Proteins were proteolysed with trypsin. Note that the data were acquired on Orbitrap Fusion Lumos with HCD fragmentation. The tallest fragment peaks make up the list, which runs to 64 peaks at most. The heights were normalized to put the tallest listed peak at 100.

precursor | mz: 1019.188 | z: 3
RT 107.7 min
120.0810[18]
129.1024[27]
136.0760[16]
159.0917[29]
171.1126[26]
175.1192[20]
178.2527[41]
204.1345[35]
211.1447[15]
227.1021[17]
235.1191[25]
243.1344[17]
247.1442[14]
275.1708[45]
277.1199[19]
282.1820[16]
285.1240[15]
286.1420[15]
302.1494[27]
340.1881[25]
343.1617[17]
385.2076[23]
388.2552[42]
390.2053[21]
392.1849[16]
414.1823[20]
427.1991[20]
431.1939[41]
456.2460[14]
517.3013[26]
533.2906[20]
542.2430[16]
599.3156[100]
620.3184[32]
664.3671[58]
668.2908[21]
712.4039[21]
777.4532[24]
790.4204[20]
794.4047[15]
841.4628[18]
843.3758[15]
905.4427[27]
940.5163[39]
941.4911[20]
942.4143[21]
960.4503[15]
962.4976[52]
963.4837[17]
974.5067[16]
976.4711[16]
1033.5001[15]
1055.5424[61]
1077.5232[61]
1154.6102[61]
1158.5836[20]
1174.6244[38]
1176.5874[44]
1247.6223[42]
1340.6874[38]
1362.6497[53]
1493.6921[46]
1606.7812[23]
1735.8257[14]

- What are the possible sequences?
  LGVDGLGGAPHLSPGMQQWVDYIFELAGK [confident, 99%]

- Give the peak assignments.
  y(2) +GK	204.1345
y(3) +A	275.1708
y(4) +L	388.2552
y(5) +E	517.3013
y(6) +F	664.3671
y(7) +I	777.4532
y(8) +Y	940.5163
y(9) +D	1055.5424
y(10) +V	1154.6102
y(11) +W	1340.6874
y(20)^2	1158.5836
b(2) +LG	171.1126
b(4) +VD	385.2076
b(11)	974.5067
b(13) +LS	1174.6244
b(17)^2	794.4047
y(1)-H2O	129.1024
y(17)-NH3^2	976.4711
DGL internal	286.1420
DGLG internal	343.1617
IFE internal	390.2053
DYI internal	392.1849
PGMQ internal	414.1823
PGMQQ internal	542.2430
imm(F)	120.0810
imm(Y)	136.0760
imm(W)	159.0917